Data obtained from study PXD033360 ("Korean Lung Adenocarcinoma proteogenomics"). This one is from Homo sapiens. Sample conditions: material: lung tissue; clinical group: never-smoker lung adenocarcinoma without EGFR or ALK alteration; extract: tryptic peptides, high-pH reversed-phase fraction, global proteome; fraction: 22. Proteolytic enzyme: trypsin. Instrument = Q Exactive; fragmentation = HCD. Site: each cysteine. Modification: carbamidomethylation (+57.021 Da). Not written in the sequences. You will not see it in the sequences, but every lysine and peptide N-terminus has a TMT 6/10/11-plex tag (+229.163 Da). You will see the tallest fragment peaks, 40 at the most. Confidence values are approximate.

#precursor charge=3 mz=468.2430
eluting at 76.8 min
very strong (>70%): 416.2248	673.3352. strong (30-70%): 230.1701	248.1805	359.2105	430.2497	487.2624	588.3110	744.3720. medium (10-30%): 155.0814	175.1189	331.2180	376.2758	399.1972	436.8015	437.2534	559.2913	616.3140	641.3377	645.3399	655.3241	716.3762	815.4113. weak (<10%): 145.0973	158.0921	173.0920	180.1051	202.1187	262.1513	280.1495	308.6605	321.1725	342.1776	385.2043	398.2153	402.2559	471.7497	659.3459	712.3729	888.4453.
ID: EAEGGAATAGPSR [confident]
PTMs: only the fixed ones
Formula: C54[13C]4H96N17[15N]O22
Calculated monoisotopic mass: 1401.7051 Da
Share of listed intensity explained: 87%
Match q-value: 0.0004
From protein: Vacuolar protein sorting-associated protein 18 homolog (VPS18, Q9P253)
Location: 917-929
Order not shown by the fragments: none
Peak assignments: 673.3352 (b(5)); 416.2248 (y(4)); 487.2624 (y(5)); 744.3720 (b(6)); 230.1701 (whole tag); 588.3110 (y(6)); 430.2497 (b(2)); 359.2105 (b(1)); 559.2913 (b(3)); 175.1189 (y(1)); 399.1972 (y(4)-NH3); 616.3140 (b(4)); 716.3762 (a(6)); 155.0814 (GP internal); 641.3377 (y(7)-H2O); 645.3399 (a(5)); 815.4113 (b(7)); 331.2180 (a(1)); 655.3241 (b(5)-H2O); 145.0973 (AT-CO internal); 342.1776 (y(3)-NH3); 173.0920 (AT internal); 158.0921 (y(1)-NH3); 659.3459 (y(7)); 402.2559 (a(2)); 321.1725 (y(7)-H2O++); 398.2153 (y(4)-H2O); 262.1513 (y(2)); 180.1051 (y(3)++); 385.2043 (y(9)-H2O++); 712.3729 (y(8)-H2O)